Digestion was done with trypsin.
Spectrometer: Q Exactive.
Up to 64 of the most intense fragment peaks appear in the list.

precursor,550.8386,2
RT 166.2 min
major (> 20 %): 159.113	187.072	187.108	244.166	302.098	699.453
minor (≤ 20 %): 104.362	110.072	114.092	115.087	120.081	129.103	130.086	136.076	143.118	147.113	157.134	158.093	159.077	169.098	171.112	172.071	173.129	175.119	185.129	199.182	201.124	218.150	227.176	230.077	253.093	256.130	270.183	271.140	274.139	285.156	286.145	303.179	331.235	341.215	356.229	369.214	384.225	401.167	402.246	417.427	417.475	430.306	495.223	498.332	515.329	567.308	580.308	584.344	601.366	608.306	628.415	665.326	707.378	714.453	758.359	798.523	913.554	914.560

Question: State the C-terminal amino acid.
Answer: K, that is, lysine.

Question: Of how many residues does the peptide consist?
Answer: Length: 11 residues.

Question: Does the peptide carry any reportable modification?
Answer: No.

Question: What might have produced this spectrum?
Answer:
1. SVSLLGNVLAK (99%)

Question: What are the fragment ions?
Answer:
147.113 y1
218.150 y2
331.235 y3
430.306 y4
601.366 y6
714.453 y7
914.560 y9
187.108 b2
274.139 b3
129.103 y1-H2O
130.086 y1-NH3
201.124 y2-NH3
584.344 y6-NH3
169.098 b2-H2O
256.130 b3-H2O
369.214 b4-H2O
159.113 a2
271.140 internal-GNV
285.156 internal-LGN
384.225 internal-LGNV

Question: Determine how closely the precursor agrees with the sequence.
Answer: The calculated value is m/z 550.8373, and the resulting error is +2.3 ppm.

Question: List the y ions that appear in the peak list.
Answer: y1, y2, y3, y4, y6, y7 and y9.